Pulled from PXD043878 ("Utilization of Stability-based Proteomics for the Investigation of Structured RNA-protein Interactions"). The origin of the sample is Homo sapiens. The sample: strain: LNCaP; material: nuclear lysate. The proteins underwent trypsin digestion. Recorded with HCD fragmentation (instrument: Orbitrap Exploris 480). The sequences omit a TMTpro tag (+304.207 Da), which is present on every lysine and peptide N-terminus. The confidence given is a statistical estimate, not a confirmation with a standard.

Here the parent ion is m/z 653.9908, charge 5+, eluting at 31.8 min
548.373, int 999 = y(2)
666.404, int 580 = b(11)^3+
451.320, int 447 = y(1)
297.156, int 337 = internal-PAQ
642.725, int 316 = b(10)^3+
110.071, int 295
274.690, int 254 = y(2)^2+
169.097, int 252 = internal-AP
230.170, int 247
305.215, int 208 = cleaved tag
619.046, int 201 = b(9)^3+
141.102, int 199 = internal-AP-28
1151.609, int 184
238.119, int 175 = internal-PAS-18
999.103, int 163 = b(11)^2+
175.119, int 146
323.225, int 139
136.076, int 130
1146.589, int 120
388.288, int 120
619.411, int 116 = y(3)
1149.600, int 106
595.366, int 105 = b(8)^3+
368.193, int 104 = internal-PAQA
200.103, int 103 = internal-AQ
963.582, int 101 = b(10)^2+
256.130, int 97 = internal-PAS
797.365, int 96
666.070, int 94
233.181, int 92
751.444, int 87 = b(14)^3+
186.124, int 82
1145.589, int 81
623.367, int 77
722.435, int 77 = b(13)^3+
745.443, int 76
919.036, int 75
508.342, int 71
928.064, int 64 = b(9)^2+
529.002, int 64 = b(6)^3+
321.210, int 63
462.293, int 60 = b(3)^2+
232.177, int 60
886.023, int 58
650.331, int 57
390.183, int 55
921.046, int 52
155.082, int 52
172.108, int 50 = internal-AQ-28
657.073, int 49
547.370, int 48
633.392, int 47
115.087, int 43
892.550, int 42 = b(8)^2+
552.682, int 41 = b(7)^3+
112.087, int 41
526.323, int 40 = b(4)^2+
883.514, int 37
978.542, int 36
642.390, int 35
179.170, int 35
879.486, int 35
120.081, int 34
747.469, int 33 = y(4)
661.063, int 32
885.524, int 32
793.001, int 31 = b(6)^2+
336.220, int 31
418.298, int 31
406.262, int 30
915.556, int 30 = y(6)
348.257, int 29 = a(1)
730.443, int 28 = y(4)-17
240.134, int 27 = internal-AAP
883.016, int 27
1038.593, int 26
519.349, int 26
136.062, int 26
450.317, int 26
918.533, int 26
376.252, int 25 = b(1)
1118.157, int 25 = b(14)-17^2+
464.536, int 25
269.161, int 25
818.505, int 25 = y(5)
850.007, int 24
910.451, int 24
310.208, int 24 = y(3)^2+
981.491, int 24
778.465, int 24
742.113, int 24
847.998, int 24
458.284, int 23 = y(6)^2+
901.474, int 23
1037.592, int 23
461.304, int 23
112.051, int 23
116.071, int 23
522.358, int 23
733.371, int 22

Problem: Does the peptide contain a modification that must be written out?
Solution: No reportable modification.

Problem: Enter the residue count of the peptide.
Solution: It has 21 residues.

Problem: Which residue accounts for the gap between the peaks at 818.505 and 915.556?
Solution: Measured gap 97.051 versus residue mass 97.053: a match to proline (P).

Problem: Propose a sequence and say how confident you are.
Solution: AKDQTKAQAAAPASVPAQAPK (99%)

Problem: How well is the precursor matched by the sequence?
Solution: The mass error is -3.8 ppm, as the calculated m/z is 653.9933.

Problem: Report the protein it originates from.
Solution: Large ribosomal subunit protein eL29 (RPL29, P47914), residues 129 to 149.

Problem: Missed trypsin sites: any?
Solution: 2, on the C-terminal side of K2 and K6.